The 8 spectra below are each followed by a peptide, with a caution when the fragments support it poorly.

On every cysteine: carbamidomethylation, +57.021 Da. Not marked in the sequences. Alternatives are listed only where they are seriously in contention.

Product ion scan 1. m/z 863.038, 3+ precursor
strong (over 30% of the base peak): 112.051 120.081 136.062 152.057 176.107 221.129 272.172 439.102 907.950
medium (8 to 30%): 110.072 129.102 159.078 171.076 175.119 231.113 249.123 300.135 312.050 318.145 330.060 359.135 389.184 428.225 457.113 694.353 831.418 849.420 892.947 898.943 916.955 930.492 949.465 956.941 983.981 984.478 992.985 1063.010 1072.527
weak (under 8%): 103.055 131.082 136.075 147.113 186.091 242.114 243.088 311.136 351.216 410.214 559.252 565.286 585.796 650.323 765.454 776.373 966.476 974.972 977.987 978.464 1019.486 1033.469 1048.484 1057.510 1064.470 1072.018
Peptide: FTSAST(+79.97)PPRPGASADSSNLHSS(+79.97)PR, tentative, 45%; FTS(+79.97)ASTPPRPGASADSSNLHSS(+79.97)PR, speculative, 15%; FTSAS(+79.97)TPPRPGASADSSNLHSS(+79.97)PR, speculative, 10%; FTSAST(+79.97)PPRPGASADSSNLHS(+79.97)SPR, speculative, 10%
These differ only in where the modification sits.
Identified fragments, taking the likeliest candidate:
- y1, 175.12
- y2, 272.17
- y9, 1064.47
- y18²⁺, 956.94
- b2, 249.12
- y4-H3PO4, 428.23
- y5-H3PO4, 565.29
- y9-H3PO4, 966.48
- y18-H3PO4²⁺, 907.95
- b2-H2O, 231.11
- b3-H2O, 318.15
- b4-H2O, 389.18
- a2, 221.13
- int(SA-CO), 131.08
- int(SA), 159.08
- int(PPR), 351.22
- immonium H, 110.07
- immonium F, 120.08

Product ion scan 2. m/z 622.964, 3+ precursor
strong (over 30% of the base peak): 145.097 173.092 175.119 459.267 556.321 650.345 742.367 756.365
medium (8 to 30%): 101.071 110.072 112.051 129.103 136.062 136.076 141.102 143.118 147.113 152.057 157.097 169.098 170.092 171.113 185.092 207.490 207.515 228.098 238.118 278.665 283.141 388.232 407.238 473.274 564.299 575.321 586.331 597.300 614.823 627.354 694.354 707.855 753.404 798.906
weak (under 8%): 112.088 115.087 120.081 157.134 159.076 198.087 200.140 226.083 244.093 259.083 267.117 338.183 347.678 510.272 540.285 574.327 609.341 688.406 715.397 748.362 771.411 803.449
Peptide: TAIS(+79.97)DATGQEARPVSQR, firm, 99%
Molecular formula: C72H124N25O31P; Monoisotopic mass: 1865.8633 Da; Intensity explained: 31%; Protein's organism: Neurospora crassa
Identified fragments:
- y1, 175.12
- y5, 586.33
- y7²⁺, 407.24
- y10²⁺, 564.30
- y11²⁺, 614.82
- y12²⁺, 650.35
- y13²⁺, 707.86
- b2, 173.09
- y14-H3PO4²⁺, 742.37
- y15-H3PO4²⁺, 798.91
- a2, 145.10
- immonium Q, 101.07
- immonium R-NH3, 112.09

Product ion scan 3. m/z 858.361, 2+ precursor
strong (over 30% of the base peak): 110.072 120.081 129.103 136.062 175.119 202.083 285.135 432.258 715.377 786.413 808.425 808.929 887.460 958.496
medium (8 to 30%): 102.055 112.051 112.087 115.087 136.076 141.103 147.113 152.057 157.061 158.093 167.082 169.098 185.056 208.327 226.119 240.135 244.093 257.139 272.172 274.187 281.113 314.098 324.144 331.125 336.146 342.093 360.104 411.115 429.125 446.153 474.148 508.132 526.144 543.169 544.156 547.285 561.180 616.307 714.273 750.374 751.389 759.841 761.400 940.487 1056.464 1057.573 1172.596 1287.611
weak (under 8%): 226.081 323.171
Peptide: SNEDDVATAVS(+79.97)DSAVR, firm, 99%
Molecular formula: C64H107N20O33P; Monoisotopic mass: 1714.7047 Da; Intensity explained: 55%; Protein's organism: Neurospora crassa
Identified fragments:
- y1, 175.12
- y2, 274.19
- y4, 432.26
- y5, 547.29
- y10, 1056.46
- b2, 202.08
- b3, 331.13
- b4, 446.15
- b5, 561.18
- y1-NH3, 158.09
- y6-H3PO4, 616.31
- y7-H3PO4, 715.38
- y8-H3PO4, 786.41
- y9-H3PO4, 887.46
- y10-H3PO4, 958.50
- y11-H3PO4, 1057.57
- y12-H3PO4, 1172.60
- y13-H3PO4, 1287.61
- b2-NH3, 185.06
- b3-NH3, 314.10
- b4-NH3, 429.13
- b5-H2O, 543.17
- b5-NH3, 544.16
- int(NE-H2O), 226.08
- int(NE), 244.09
- int(EDD-H2O), 342.09
- int(EDD), 360.10
- int(NEDD), 474.15
- immonium E, 102.06
- immonium R-NH3, 112.09

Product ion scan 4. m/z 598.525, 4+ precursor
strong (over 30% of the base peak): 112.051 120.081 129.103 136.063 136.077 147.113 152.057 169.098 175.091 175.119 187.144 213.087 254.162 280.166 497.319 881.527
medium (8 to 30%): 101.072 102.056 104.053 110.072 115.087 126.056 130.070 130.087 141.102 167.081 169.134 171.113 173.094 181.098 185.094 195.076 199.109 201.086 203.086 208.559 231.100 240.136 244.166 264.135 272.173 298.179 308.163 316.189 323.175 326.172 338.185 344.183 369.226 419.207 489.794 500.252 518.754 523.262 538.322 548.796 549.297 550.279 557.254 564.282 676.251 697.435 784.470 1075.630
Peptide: (+42.01)-STIMASS(+79.97)PTHT(+79.97)PPPSTVPRPK, tentative, 40%; (+42.01)-STIMAS(+79.97)S(+79.97)PTHTPPPSTVPRPK, speculative, 25%; (+42.01)-STIMAS(+79.97)SPTHT(+79.97)PPPSTVPRPK, speculative, 10%; (+42.01)-STIMASS(+79.97)PT(+79.97)HTPPPSTVPRPK, speculative, 10%
These differ only in where the modification sits.
Protein's organism: Neurospora crassa
Identified fragments, taking the likeliest candidate:
- y1, 147.11
- y2, 244.17
- y4, 497.32
- y6, 697.44
- y7, 784.47
- y8, 881.53
- y9²⁺, 489.79
- y10, 1075.63
- y10²⁺, 538.32
- b2, 231.10
- b3, 344.18
- y1-H2O, 129.10
- y1-NH3, 130.09
- b2-H2O, 213.09
- b3-H2O, 326.17
- a1, 102.06
- a3, 316.19
- int(TVP-H2O), 280.17
- int(TVP), 298.18
- immonium M, 104.05
- immonium H, 110.07

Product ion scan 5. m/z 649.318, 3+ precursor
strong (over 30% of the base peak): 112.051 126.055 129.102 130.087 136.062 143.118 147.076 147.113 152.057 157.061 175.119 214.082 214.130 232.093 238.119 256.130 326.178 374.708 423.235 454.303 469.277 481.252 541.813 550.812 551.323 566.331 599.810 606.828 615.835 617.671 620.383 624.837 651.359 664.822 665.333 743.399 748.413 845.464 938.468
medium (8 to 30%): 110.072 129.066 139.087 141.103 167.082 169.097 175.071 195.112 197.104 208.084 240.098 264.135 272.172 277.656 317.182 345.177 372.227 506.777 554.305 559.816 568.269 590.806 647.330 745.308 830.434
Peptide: SSGLSSVPASRPSS(+79.97)PPPGAK, tentative, 60%; SSGLSSVPASRPS(+79.97)SPPPGAK, speculative, 15%; SSGLSSVPAS(+79.97)RPSSPPPGAK, speculative, 10%
These differ only in where the modification sits.
Protein's organism: Neurospora crassa
Identified fragments, taking the likeliest candidate:
- y1, 147.11
- y4, 372.23
- y5, 469.28
- y6, 566.33
- y13²⁺, 664.82
- b2, 175.07
- b3, 232.09
- b4, 345.18
- y1-H2O, 129.10
- y1-NH3, 130.09
- y13-H3PO4²⁺, 615.84
- b2-H2O, 157.06
- b3-H2O, 214.08
- a2, 147.08
- a4, 317.18
- int(PAS-H2O), 238.12
- int(PAS), 256.13

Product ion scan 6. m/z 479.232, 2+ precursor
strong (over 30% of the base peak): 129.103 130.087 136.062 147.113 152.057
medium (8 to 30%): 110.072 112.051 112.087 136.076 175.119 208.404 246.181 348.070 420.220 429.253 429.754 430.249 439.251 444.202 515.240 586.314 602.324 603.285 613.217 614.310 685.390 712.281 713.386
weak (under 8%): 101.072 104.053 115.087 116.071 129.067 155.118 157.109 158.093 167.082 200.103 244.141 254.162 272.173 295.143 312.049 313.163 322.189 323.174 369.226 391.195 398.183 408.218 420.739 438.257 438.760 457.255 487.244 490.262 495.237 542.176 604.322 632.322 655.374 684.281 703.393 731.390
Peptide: RSS(+79.97)MAVVK, good, 90%; RS(+79.97)SMAVVK, speculative, 10%
These differ only in where the modification sits.
Molecular formula: C36H69N12O14PS; Monoisotopic mass: 956.4515 Da; Intensity explained: 35%; Protein's organism: Neurospora crassa
Identified fragments, taking the likeliest candidate:
- y1, 147.11
- y2, 246.18
- b2, 244.14
- b4, 542.18
- b5, 613.22
- b6, 712.28
- y1-H2O, 129.10
- y1-NH3, 130.09
- b3-H3PO4, 313.16
- b4-H3PO4, 444.20
- b5-H3PO4, 515.24
- b6-H3PO4, 614.31
- parent-H3PO4²⁺, 430.25
- immonium M, 104.05
- immonium R-NH3, 112.09

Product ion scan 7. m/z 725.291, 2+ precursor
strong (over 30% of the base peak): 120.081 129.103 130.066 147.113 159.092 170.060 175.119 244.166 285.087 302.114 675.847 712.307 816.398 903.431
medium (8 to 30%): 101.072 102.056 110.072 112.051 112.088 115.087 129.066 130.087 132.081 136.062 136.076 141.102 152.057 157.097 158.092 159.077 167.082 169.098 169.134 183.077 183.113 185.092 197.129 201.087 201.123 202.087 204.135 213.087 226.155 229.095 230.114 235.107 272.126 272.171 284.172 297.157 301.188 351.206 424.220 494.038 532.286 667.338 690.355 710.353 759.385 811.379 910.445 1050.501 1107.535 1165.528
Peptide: WDFSGS(+79.97)GTTQQR, firm, 98%
Molecular formula: C58H85N18O24P; Monoisotopic mass: 1448.5722 Da; Intensity explained: 31%; Protein's organism: Neurospora crassa
Identified fragments:
- y1, 175.12
- y4, 532.29
- y6, 690.36
- b2, 302.11
- y1-NH3, 158.09
- y7-H3PO4, 759.39
- y8-H3PO4, 816.40
- y9-H3PO4, 903.43
- y10-H3PO4, 1050.50
- y11-H3PO4, 1165.53
- immonium Q, 101.07
- immonium R-NH3, 112.09
- immonium F, 120.08
- immonium W, 159.09

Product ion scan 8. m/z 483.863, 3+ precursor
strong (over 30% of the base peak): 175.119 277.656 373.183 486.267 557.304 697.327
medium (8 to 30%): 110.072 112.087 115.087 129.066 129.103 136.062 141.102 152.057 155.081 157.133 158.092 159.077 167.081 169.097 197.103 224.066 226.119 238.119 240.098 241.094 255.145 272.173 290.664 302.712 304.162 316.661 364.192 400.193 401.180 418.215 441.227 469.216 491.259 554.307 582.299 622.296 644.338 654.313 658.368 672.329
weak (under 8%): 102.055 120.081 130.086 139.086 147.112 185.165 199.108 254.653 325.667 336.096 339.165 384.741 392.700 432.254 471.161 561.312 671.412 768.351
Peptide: GRADS(+79.97)LDALS(+79.97)ER, firm, 99%
Molecular formula: C51H90N18O27P2; Monoisotopic mass: 1448.5698 Da; Intensity explained: 40%; Protein's organism: Neurospora crassa
Identified fragments:
- y1, 175.12
- y2, 304.16
- y3, 471.16
- b4, 400.19
- y1-NH3, 158.09
- y3-H3PO4, 373.18
- y4-H3PO4, 486.27
- y5-H3PO4, 557.30
- y6-H3PO4, 672.33
- b2-NH3, 197.10
- b5-H3PO4, 469.22
- b6-H3PO4, 582.30
- b7-H3PO4, 697.33
- b8-H3PO4, 768.35
- b9-H3PO4²⁺, 441.23
- immonium E, 102.06
- immonium R-NH3, 112.09

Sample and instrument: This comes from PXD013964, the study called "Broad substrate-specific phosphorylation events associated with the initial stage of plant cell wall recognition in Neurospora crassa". The sample was sourced from Neurospora crassa. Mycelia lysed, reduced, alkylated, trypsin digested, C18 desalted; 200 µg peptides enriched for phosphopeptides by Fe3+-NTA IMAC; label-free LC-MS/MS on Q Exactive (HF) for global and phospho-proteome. Digest: trypsin.